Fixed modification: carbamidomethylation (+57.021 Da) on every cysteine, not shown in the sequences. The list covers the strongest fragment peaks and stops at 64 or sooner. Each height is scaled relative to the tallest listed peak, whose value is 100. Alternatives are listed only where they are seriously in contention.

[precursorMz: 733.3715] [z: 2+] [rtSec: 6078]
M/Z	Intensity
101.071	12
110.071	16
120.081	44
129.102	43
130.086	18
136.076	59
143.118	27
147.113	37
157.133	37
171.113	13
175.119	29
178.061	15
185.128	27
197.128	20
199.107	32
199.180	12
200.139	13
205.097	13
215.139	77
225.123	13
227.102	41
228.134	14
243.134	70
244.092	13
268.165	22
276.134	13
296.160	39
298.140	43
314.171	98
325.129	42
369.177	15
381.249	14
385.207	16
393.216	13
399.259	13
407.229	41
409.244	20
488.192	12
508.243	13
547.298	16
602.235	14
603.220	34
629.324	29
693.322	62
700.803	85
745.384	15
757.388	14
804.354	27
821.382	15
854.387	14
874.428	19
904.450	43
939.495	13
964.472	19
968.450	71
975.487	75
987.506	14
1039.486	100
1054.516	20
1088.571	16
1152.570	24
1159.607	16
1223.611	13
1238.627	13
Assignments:
* 101.071 = immonium Q
* 120.081 = immonium F
* 129.102 = y1-H2O
* 130.086 = y1-NH3
* 147.113 = y1
* 215.139 = a2
* 225.123 = b2-H2O
* 243.134 = b2
* 296.160 = b3-H2O
* 314.171 = b3
* 393.216 = y3
* 409.244 = b4-H2O
* 508.243 = y4
* 629.324 = y6-CH4SO
* 693.322 = y6
* 757.388 = y7-CH4SO
* 804.354 = y7-NH3
* 821.382 = y7
* 904.450 = y8-CH4SO
* 968.450 = y8
* 975.487 = y9-CH4SO
* 1039.486 = y9
* 1088.571 = y10-CH4SO
* 1152.570 = y10
* 1159.607 = y11-CH4SO
* 1223.611 = y11
Proposed peptide: ELAIAFQGQDM[Oxidation]VK
Probability: 99%
Modified residues: oxidation on M11
Formula: C64H104N16O21S
Share of listed intensity explained: 53%
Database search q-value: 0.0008
Observed mass: 1464.728 Da

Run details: Conditions of this sample: organism: microbial mat metagenome (Epsilon- and Gammaproteobacteria); material: filamentous microbial biofilm; setting: shallow-water marine gas vent, about 3 m depth; extract: total protein, Laemmli buffer and urea, in-gel trypsin digest; method: label-free nanoLC-MS/MS, C18, Q Exactive HF, data-dependent acquisition. The enzyme used for digestion was trypsin.